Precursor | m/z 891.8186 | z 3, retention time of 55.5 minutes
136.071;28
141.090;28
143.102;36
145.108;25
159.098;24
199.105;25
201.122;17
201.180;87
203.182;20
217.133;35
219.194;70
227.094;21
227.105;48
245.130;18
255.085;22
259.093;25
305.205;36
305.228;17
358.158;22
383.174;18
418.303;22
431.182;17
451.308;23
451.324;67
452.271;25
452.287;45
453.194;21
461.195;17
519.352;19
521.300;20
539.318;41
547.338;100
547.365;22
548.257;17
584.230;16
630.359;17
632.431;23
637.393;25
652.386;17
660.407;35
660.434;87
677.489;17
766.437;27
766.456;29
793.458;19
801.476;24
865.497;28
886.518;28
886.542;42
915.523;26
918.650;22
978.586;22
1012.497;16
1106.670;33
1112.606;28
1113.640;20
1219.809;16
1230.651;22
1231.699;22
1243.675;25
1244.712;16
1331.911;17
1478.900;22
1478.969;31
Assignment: [+304.2054]-LEIPEPEMISPFADYWK[+304.2054] 99%
Molecular formula: C112[13C]14H189N25[15N]2O34S
Monoisotopic mass: 2672.4021 Da
Bond coverage: 9 of 16
Observed mass: 2672.434 Da
Fragment assignments: 418.303 b1 | 451.324 y1 | 519.352 a2 | 547.338 b2 | 632.431 a3 | 637.393 y2 | 660.434 b3 | 886.518 b5 | 1112.606 b7 | 1230.651 y7 | 1243.675 b8

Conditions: Sample: Arachis hypogaea. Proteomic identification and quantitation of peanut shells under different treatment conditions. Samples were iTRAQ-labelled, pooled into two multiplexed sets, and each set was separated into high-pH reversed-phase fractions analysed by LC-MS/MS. Sample details: run type: fraction series; material: shell; extract: high-pH reversed-phase peptide fraction; itraq channels: mixed treatment conditions. Digestion: trypsin. Recorded on TripleTOF 5600.